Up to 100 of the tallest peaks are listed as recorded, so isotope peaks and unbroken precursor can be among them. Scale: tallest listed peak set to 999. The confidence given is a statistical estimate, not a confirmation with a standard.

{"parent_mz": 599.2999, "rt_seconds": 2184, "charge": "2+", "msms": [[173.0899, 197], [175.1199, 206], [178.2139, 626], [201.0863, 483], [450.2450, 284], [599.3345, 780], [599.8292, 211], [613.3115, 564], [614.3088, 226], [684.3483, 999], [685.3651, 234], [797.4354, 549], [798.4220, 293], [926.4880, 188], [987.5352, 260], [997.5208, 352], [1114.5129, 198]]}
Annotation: [(175.12, "y1"), (450.25, "y4"), (613.31, "y5"), (684.35, "y6"), (797.44, "y7"), (926.49, "y8"), (997.52, "y9"), (201.09, "b2"), (173.09, "a2")]
What it could be:
* EAAELAYFGAR (secure)
PTMs: none; Calculated mass: 1196.5826 Da; Mass error: +2.2 ppm; Explained intensity: 57%; Bonds covered: 7 of 10

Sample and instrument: The sample under study is from Pyropia haitanensis. The sample: material: thalli; treatment: hydrated (control). Digestion was done with trypsin. Recorded with HCD fragmentation (instrument: Orbitrap Fusion Lumos).